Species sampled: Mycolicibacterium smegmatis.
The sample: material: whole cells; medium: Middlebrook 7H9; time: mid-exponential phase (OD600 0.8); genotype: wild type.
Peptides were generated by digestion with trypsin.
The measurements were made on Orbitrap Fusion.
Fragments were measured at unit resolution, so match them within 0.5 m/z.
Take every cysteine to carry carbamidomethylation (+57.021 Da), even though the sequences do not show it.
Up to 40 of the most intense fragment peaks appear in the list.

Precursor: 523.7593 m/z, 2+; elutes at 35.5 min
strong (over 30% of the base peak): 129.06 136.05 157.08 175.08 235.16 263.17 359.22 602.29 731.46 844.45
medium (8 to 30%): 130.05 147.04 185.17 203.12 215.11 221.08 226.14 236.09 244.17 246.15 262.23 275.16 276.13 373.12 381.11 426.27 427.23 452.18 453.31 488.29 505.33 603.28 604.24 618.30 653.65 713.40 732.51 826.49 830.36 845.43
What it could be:
1. SDIENELAR (prob. 99%)
PTMs: none | Chemical formula: C42H71N13O18 | Monoisotopic mass: 1045.5040 Da | Precursor error: +0.0 ppm | Bond coverage: 6 of 8 | Protein: Aminotransferase class-III (MSMEG_5211, A0R2R8) | Residues: 406-414 | Protein's organism: Mycolicibacterium smegmatis | Precursor neutral mass: 1045.504 Da | Stretches of unproven order: S1-D2, A8-R9
Assigned peaks:
731.46 y6
602.29 y5
175.08 y1 or a2
157.08 y1-H2O
359.22 y3
844.45 y7
203.12 b2
732.51 y6 13C
427.23 b4-H2O
246.15 y2
488.29 y4
845.43 y7 13C
603.28 y5 13C